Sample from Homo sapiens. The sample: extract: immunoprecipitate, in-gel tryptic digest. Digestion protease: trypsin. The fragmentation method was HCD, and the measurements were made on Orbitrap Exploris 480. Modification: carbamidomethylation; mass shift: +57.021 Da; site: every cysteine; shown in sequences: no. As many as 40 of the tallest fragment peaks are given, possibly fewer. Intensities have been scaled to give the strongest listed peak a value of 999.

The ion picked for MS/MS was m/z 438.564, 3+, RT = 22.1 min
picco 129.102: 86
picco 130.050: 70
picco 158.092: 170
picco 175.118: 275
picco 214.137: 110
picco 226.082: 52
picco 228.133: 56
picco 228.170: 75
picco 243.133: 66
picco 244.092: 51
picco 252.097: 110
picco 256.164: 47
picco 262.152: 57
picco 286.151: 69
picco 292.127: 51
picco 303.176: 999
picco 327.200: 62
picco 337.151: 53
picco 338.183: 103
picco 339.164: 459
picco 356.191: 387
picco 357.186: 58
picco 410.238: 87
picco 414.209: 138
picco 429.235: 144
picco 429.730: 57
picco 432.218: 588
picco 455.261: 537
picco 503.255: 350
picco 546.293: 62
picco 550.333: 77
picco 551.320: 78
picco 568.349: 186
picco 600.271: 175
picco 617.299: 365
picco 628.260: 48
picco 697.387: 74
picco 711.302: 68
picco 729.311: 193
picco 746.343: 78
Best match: QAK[Formyl]VLENAEGAR, 0.85
Monoisotopic mass: 1312.6735 Da | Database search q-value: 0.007 | Source protein: Stress-70 protein, mitochondrial (HSPA9, P38646) | Location: 74-85 | Organism: Homo sapiens | Precursor neutral mass: 1312.670 Da
Assigned peaks: y1-NH3 (158.092); y1 (175.118); EN-H2O internal (226.082); b4²⁺ (228.133); K[Formyl]V-CO internal (228.170); LE internal (243.133); EN internal (244.092); K[Formyl]V internal (256.164); y3-NH3 (286.151); y3 (303.176); AK[Formyl]V internal (327.200); b3-H2O (338.183); b3-NH3 (339.164); b3 (356.191); y4-H2O (414.209); y4 (432.218); b4 (455.261); y5 (503.255); b5-H2O (550.333); b5-NH3 (551.320); b5 (568.349); y6-NH3 (600.271); y6 (617.299); b6 (697.387); y7-NH3 (729.311); y7 (746.343)